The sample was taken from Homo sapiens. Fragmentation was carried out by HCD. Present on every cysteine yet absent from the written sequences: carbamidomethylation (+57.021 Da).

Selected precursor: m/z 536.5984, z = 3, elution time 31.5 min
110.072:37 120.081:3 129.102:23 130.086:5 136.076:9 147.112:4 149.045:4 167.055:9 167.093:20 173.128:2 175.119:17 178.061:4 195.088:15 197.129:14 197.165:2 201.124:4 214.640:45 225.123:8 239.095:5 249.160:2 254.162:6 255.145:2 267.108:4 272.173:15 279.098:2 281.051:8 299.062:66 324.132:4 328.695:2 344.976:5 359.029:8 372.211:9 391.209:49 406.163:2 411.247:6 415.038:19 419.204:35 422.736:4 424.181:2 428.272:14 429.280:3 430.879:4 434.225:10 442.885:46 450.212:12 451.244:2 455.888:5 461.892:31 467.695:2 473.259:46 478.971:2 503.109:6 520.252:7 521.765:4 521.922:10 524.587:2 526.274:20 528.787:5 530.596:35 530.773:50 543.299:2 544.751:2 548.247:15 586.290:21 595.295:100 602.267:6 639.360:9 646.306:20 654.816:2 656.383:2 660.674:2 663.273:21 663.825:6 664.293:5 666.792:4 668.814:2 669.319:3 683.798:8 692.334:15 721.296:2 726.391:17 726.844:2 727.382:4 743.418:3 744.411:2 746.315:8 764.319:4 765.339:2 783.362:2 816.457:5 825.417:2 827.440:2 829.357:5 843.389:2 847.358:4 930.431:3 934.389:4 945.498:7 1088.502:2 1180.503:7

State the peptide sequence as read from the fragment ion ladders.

Since the precursor at m/z 536.5984 has charge 3+, its neutral mass is 1606.773 Da.

Stepping through the y ions from the C-terminus, beginning from water plus a proton (19.018):
y1 175.119: +156.101 = R
y2 272.173: +97.054 = P
y3 428.272: +156.099 = R
y4 543.299: +115.027 = D
y5 656.383: +113.084 = L/I
y6 743.418: +87.035 = S
Subtracting the last y ion from MH+: 864.36 = a gap of unknown composition

b series, read from the N-terminus, starting from a proton (1.007):
b? 225.123: +224.116 = a gap of unknown composition
b? 419.204: +194.081 = maybe G + H; order not shown
b? 548.247: +129.043 = E
b? 663.273: +115.026 = D
b? 764.319: +101.046 = T
b? 1180.503: +416.184 = a gap of unknown composition
(MH+ - H2O) less the final b ion: 409.27 = a gap of unknown composition

Given the precursor mass, the b ion at 764.319 and the y ion at 743.418 break bonds that are 101.05 apart: T

Partial sequence: {224.116}{194.081}EDTTSLDRPR. Each L may be isoleucine.

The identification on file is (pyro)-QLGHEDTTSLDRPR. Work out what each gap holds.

(pyro)-QL accounts for the 224.116 gap (calc. 224.116).
GH accounts for the 194.081 gap (calc. 194.080).
The peptide's calculated mass is 1606.770 Da.

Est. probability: 99%
Explained peaks: y10^2 at 595.295; y9^2 at 530.773; a4 at 391.209; y11^3 at 442.885; y8^2 at 473.259; y3^2 at 214.640; imm. H at 110.072; precursor-18^3 at 530.596; b4 at 419.204; y12^3 at 461.892; y10-18^2 at 586.290; b6 at 663.273; internal GH-28 at 167.093; y4-17 at 526.274; y6-17 at 726.391; y1 at 175.119; y12^2 at 692.334; b5 at 548.247; y2 at 272.173; internal GH at 195.088; y3 at 428.272; a2 at 197.129; y6^2 at 372.211; y5-17 at 639.360; b7-18 at 746.315; b2 at 225.123; b11 at 1180.503; a5 at 520.252; y2-18 at 254.162; y3-17 at 411.247; y11^2 at 663.825; internal GHE at 324.132; y7^2 at 422.736; b9-18 at 934.389; b7 at 764.319; y9-18^2 at 521.765; b8-18 at 847.358; internal SL at 201.124; internal HE at 267.108; b12^2 iso1 at 669.319; y6 at 743.418; y2-17 at 255.145; y11-18^2 at 654.816; b12^2 at 668.814; internal SL-28 at 173.128; y4 at 543.299; b8-18^2 at 424.181; y5 at 656.383; y5^2 at 328.695; y7-17 at 827.440; b9-18^2 at 467.695